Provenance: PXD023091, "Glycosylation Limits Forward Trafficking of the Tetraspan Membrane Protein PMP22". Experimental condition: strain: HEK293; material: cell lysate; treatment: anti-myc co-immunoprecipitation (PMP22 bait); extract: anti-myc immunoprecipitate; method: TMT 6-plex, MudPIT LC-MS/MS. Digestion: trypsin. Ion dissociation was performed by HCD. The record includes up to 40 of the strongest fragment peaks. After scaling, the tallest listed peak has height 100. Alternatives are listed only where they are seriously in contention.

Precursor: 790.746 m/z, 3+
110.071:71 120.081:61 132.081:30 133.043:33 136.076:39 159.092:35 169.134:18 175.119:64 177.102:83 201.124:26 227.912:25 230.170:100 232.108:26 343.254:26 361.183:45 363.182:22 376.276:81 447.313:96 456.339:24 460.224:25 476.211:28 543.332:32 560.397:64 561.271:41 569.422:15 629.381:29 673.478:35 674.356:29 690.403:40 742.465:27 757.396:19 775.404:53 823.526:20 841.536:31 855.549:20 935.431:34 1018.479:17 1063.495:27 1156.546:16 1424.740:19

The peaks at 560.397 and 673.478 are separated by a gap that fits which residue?
The observed gap, 113.081, agrees with the residue mass of leucine or isoleucine (L/I), 113.084.

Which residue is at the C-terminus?
That is lysine (K).

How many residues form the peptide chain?
Its length is 16 residues.

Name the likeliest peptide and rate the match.
(+229.16)-TDDLTC(+57.02)QQEETFLLAK(+229.16)
Estimated confidence: almost certain, 99%

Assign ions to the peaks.
230.170 cleaved tag, 447.313 y2, 376.276 y1, 560.397 y3, 120.081 imm(F), 775.404 b5, 561.271 b3, 673.478 y4, 935.431 b6, 133.043 imm(C(cam)), 674.356 b4, 1063.495 b7, 757.396 b5-18

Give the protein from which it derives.
Next to BRCA1 gene 1 protein (NBR1, Q14596), residues 500 to 515.

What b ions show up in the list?
b3, b4, b5, b6 and b7.